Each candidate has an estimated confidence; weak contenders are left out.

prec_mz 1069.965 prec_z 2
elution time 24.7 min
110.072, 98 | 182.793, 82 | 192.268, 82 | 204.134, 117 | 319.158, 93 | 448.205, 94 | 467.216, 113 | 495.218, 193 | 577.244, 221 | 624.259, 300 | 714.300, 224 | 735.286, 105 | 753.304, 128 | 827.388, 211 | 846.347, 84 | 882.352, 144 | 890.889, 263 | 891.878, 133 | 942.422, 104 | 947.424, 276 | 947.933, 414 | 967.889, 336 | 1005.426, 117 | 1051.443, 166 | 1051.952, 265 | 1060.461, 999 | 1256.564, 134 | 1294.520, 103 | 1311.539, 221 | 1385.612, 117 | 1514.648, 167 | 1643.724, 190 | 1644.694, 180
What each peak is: 204.134 is y2 +GK | 319.158 is y3 +D | 448.205 is y4 +E | 577.244 is y5 +E | 714.300 is y6 +H | 827.388 is y7 +L | 942.422 is y8 +D | 1256.564 is y11 +GKE | 1385.612 is y12 +E | 1514.648 is y13 +E | 1643.724 is y14 +E | 890.889 is y15²⁺ +H | 947.424 is y16²⁺ +L | 495.218 is b4 | 624.259 is b5 +E | 753.304 is b6 +E | 882.352 is b7 +E | 1311.539 is b11 | 967.889 is b16²⁺ | 735.286 is b6-H2O | 1294.520 is b11-NH3 | 1060.461 is precursor-H2O²⁺ | 110.072 is immonium H | 947.933 is y16²⁺ M+1
Shortlist:
1) EDLHEEEGKEDLHEEDGK with an M+1 precursor [0.90]
Modified residues: none
Elemental formula: C87H132N24O39
Share of listed intensity explained: 81%
Bond coverage: 13 of 17
Observed mass: 2137.915 Da (M+1 peak)

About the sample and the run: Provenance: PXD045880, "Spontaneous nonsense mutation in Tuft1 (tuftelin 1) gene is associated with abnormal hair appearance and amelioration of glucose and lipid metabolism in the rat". The sample material stems from Rattus norvegicus. Sample conditions: strain: BXH6 recombinant inbred; material: liver; genotype: Tuft1 nonsense mutant. Digestion of the proteins employed trypsin. Fragmentation was carried out by HCD, with Orbitrap Exploris 480 as the instrument.